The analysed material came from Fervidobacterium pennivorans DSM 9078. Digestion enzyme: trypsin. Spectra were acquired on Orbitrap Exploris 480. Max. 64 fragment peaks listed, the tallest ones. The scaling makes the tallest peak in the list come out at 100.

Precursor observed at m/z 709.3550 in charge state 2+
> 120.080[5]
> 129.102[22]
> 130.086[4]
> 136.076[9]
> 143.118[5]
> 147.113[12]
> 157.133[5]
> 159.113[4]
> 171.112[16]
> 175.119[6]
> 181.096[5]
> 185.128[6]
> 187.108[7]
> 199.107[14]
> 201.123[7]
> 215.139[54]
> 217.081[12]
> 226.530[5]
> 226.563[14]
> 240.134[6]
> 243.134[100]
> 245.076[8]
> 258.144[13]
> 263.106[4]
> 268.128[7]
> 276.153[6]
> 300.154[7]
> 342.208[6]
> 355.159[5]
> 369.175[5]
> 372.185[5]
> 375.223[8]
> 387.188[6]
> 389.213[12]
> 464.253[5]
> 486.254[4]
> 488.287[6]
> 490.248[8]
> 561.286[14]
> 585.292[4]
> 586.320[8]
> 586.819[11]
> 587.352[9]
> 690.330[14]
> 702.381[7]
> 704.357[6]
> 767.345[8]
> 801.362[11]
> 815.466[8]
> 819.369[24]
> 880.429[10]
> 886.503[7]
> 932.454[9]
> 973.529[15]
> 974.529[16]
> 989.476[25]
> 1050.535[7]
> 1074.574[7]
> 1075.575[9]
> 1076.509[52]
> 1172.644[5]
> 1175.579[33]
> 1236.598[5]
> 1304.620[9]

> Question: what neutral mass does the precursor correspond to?
In daltons, 1416.695, from (m/z − 1.00728) × 2.

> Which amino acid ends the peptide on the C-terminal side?
Residue: lysine (K).

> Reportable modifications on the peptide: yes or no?
No modifications to list.

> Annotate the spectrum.
y1 +K = 147.113; y2 +E = 276.153; y3 +V = 375.223; y4 +D = 490.248; y5 +A = 561.286; y6 +E = 690.330; y7 +E = 819.369; y8 +L = 932.454; y9 +G = 989.476; y10 +S = 1076.509; y11 +V = 1175.579; y12 +E = 1304.620; b2 +IE = 243.134; b5 +VSG = 486.254; y1-H2O = 129.102; y1-NH3 = 130.086; y2-H2O = 258.144; y7-H2O = 801.362; a2 = 215.139; GL-CO internal = 143.118; VS-CO internal = 159.113; GL internal = 171.112; VS internal = 187.108; GLE internal = 300.154; SGLE internal = 387.188

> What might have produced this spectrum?
IEVSGLEEADVEK
Estimated probability: 0.99

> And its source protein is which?
CRISPR system Cms protein Csm2 (Ferpe_1553, H9UDM7), residues 65 to 77.

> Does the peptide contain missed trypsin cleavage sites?
There are none.

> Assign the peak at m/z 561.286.
m/z 561.286 represents y5, namely the last 5 residues (ADVEK), charge 1+.

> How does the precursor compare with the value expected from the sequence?
The computed m/z is 709.3565; the error is therefore -2.1 ppm.